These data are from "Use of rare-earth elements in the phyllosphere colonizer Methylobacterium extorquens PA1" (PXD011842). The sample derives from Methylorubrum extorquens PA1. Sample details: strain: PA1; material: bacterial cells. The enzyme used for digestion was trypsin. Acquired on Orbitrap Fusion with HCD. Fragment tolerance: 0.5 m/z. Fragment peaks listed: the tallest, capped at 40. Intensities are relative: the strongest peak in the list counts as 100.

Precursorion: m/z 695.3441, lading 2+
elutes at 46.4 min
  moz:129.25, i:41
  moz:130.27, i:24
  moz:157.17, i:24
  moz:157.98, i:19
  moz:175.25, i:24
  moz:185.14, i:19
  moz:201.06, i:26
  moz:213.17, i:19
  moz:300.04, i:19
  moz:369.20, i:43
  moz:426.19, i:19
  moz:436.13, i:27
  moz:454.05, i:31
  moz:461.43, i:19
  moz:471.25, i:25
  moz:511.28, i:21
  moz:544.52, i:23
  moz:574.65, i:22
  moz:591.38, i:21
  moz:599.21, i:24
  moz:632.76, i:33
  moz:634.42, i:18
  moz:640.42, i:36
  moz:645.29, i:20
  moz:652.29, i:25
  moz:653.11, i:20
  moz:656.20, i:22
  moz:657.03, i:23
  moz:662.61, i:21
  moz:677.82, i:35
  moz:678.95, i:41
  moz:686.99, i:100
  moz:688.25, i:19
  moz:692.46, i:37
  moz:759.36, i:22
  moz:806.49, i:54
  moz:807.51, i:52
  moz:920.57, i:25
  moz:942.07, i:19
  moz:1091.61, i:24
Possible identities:
* SPDGNINTMALTR (very high)
Modifications: none | Calculated monoisotopic mass: 1388.6718 Da | Intensity explained: 22% | Backbone bonds with an ion: 8 of 12 | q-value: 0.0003
Identified fragments: 157.17 = a2 or y1-H2O, 175.25 = y1, 185.14 = b2, 300.04 = b3, 471.25 = b5, 591.38 = y5, 652.29 = y12^2+, 692.46 = y6, 806.49 = y7